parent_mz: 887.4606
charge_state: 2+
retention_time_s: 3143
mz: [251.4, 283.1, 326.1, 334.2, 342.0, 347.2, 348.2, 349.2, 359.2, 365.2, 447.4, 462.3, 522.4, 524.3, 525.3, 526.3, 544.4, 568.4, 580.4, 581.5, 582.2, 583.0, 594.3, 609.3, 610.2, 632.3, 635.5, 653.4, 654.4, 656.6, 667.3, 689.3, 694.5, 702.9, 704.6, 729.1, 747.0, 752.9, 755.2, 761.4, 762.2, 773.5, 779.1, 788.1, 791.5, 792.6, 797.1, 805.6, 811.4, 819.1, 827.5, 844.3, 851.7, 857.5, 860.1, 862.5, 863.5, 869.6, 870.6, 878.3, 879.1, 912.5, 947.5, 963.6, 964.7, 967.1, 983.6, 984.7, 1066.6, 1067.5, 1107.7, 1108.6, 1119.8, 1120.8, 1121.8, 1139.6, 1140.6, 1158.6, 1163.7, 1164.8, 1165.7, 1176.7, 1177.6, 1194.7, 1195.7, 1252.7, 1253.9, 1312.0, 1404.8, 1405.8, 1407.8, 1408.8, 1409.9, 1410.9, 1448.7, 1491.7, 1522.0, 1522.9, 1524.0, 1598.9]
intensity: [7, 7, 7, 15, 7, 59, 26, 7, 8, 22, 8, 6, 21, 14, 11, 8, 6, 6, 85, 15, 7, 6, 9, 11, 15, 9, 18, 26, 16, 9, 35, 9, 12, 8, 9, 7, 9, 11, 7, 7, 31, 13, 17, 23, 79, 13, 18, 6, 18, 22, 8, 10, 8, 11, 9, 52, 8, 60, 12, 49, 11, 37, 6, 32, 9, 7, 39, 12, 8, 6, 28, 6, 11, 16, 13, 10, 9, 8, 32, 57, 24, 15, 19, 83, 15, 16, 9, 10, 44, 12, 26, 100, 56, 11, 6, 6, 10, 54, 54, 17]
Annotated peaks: {"y2": 283.1, "b3": 326.1, "b5": 522.4, "y5": 580.4, "y5 13C": 581.5, "b6": 635.5, "y6": 667.3, "b15++": 702.9, "b8-H2O": 773.5, "b8": 791.5, "b8 13C": 792.6, "b17++": 797.1, "y8": 811.4, "y17++": 844.3, "b9": 862.5, "b9 13C": 863.5, "p-H2O++": 878.3, "y9": 912.5, "b10": 963.6, "b10 13C": 964.7, "y10": 983.6, "y10 13C": 984.7, "b12": 1107.7, "b12 13C": 1108.6, "y12": 1139.6, "b13-H2O": 1176.7, "b13": 1194.7, "b13 13C": 1195.7, "y13": 1252.7, "y13 13C": 1253.9, "b15": 1404.8, "b15 13C": 1405.8, "y15": 1448.7, "b16": 1491.7}
Plausible peptides:
* STHPVLGVATGSSPLSTY (0.99)
PTMs: none | Formula: C78H124N20O27 | Calculated mass: 1772.8945 Da | Bonds covered: 12 of 17 | Protein match: Glucosamine-6-phosphate deaminase (nagB, U1EUA6) | Location: 27-44 | Stretches of unproven order: T2-H3, P4-V5, G7-V8, G11-S12, P14-L15

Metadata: Organism(s): Cutibacterium granulosum DSM 20700. Enzyme: trypsin. MS2 spectra: CID, acquired on Orbitrap Fusion Lumos. The fragment scans are low resolution (about ±0.5 m/z).